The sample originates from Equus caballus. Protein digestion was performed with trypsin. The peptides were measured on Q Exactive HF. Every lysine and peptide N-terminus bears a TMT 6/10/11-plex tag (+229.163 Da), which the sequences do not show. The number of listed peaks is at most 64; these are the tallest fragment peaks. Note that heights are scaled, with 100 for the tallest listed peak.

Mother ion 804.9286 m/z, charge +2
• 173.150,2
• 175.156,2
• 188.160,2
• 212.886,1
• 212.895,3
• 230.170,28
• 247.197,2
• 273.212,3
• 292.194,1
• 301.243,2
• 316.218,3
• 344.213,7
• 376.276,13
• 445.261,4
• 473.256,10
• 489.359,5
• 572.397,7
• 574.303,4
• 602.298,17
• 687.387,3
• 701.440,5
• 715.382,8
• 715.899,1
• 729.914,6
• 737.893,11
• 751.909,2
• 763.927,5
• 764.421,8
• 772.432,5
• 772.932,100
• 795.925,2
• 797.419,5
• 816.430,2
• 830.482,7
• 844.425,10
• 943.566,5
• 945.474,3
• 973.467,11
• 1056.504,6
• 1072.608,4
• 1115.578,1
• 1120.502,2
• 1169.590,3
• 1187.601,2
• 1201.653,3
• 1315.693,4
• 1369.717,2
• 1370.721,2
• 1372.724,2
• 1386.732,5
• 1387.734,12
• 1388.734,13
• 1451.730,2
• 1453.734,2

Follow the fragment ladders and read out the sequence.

A neutral mass of 1607.843 Da follows from the precursor at m/z 804.9286 with charge 2+.

We read the b series from the N-terminus, starting from a proton (1.007):
b1 344.213: +343.206 = N with the terminal +229.16
b2 473.256: +129.043 = E
b3 602.298: +129.042 = E
b4 715.382: +113.084 = L/I
b5 844.425: +129.043 = E
b6 973.467: +129.042 = E
b7 1120.502: +147.035 = M(+15.99)
From: last b ion; to: whole peptide (MH+ - H2O); difference: 470.34 = a gap consistent with K(+229.16) + L/I

Combined: NEELEEM(ox)[470.34]. These steps give only the mass of each gap. Any L could be I.

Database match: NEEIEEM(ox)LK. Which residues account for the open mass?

LK(tmt) weighs 470.342, for the gap of 470.34.
Total: 1607.848 Da calculated, 1607.843 Da from the precursor.

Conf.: 0.99
Ion assignments: tag ion 230.170 | a1 316.218 | b1 344.213 | y1 376.276 | a2 445.261 | b2 473.256 | y2 489.359 | y3-64 572.397 | a3 574.303 | b3 602.298 | a4 687.387 | y4-64 701.440 | b4 715.382 | prec-64^2 772.932 | prec-18^2 795.925 | a5 816.430 | y5-64 830.482 | b5 844.425 | y6-64 943.566 | a6 945.474 | b6 973.467 | b7-64 1056.504 | y7-64 1072.608 | b7 1120.502 | b8-64 1169.590 | y8-64 1201.653